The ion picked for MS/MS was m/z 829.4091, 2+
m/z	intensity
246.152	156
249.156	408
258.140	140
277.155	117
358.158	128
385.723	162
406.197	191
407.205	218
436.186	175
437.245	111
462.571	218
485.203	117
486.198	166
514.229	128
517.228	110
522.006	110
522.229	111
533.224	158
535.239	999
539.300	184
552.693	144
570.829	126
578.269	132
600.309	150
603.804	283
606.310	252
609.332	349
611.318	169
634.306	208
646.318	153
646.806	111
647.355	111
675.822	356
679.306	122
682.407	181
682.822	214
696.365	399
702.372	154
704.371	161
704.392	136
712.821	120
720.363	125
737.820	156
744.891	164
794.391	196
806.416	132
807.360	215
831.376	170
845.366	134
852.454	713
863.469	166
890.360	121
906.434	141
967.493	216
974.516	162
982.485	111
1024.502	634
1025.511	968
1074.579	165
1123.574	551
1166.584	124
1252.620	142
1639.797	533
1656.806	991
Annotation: 437.245 is y3; 609.332 is y5; 696.365 is y6; 852.454 is y8; 967.493 is y9; 1024.502 is y10; 1123.574 is y11; 1252.620 is y12; 277.155 is b2; 406.197 is b3; 535.239 is b4; 634.306 is b5; 682.822 is y13-NH3++; 517.228 is b4-H2O; 845.366 is b8-H2O; 249.156 is a2; 606.310 is a5; 358.158 is internal EEV
Proposed sequence: LYEEVGDGVSATVYR
Confidence in the match: 99%
Modified residues: none
Monoisotopic mass: 1656.7995 Da
Mass error: +2.5 ppm
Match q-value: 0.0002

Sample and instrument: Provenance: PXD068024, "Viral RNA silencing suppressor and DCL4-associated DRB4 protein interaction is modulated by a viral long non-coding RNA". The sample is from Nicotiana benthamiana. Experimental condition: material: leaf; treatment: TurboID-EYFP-p14 (bait); extract: streptavidin enrichment of biotinylated proteins; dose: 200 µM biotin; time: 40 h post-infiltration plus 6 h biotin; method: timsTOF Pro 2, DDA. enzyme=trypsin.